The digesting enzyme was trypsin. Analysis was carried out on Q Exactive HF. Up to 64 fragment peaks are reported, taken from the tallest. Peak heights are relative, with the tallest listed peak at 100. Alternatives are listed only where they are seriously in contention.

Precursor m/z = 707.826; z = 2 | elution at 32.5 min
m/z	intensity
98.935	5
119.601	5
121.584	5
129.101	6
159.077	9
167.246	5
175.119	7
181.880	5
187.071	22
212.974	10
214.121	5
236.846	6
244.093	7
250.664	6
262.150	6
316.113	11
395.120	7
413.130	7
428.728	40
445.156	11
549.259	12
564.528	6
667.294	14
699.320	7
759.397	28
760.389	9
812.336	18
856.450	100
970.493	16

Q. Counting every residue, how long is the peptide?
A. It has 13 residues.

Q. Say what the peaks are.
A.
- 175.119: y1+
- 262.150: y2+
- 549.259: y5+
- 759.397: y7+
- 856.450: y8+
- 428.728: y8++
- 970.493: y9+
- 187.071: b2+
- 316.113: b3+
- 445.156: b4+
- 159.077: a2+
- 244.093: internal EN

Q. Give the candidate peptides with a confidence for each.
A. Q[+0.9840]GEENPPLSAESR (0.98)

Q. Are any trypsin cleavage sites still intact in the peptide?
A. No site was missed.

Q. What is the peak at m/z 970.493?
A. The signal at m/z 970.493 corresponds to y9+, namely the last 9 residues (NPPLSAESR), charge 1+.